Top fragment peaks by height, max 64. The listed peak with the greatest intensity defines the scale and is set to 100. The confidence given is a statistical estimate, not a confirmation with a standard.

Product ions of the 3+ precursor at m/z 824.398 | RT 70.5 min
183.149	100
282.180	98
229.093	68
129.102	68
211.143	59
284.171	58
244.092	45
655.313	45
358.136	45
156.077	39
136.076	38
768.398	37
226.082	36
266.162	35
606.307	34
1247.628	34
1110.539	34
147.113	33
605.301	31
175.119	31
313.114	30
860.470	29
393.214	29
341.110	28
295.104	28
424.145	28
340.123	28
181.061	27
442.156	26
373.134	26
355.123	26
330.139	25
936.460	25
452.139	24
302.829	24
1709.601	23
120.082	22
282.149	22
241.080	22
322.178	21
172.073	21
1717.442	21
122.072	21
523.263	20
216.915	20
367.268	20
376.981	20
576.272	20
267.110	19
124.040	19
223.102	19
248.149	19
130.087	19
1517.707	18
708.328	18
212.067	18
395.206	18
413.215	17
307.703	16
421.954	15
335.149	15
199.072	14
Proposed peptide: GGNEEPIAIDLDHNEVINQEHK [0.90]
Elemental formula: C104H163N31O39 | Matched intensity: 41% | Stretches of unproven order: G1-N3, E5-D12, N14-V16, N18-Q19
Identified fragments:
183.149	100 = ?
282.180	98 = internal-PIA
229.093	68 = b3
129.102	68 = y1-18
211.143	59 = ?
284.171	58 = y2
244.092	45 = ?
655.313	45 = y5
358.136	45 = b4
156.077	39 = ?
136.076	38 = ?
768.398	37 = y6
226.082	36 = ?
266.162	35 = y2-18
606.307	34 = ?
1247.628	34 = y10
1110.539	34 = y9
147.113	33 = y1
605.301	31 = ?
175.119	31 = ?
313.114	30 = ?
860.470	29 = ?
393.214	29 = ?
341.110	28 = b4-17
295.104	28 = ?
424.145	28 = ?
340.123	28 = b4-18
181.061	27 = ?
442.156	26 = ?
373.134	26 = internal-NEE
355.123	26 = internal-NEE-18
330.139	25 = a4
936.460	25 = ?
452.139	24 = ?
302.829	24 = ?
1709.601	23 = ?
120.082	22 = ?
282.149	22 = ?
241.080	22 = ?
322.178	21 = ?
172.073	21 = ?
1717.442	21 = ?
122.072	21 = ?
523.263	20 = y4-18
216.915	20 = ?
367.268	20 = ?
376.981	20 = ?
576.272	20 = ?
267.110	19 = ?
124.040	19 = ?
223.102	19 = ?
248.149	19 = ?
130.087	19 = y1-17
1517.707	18 = ?
708.328	18 = ?
212.067	18 = b3-17
395.206	18 = y3-18
413.215	17 = y3
307.703	16 = ?
421.954	15 = ?
335.149	15 = ?
199.072	14 = ?

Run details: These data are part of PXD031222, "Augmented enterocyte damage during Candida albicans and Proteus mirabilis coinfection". The study's record names Candida albicans and Proteus mirabilis HI4320. The sample: strain: HI4320; medium: KBM cell culture medium; treatment: none (unconditioned medium); time: 5 h. Proteins were subjected to digestion with trypsin. Spectrometer: Q Exactive HF.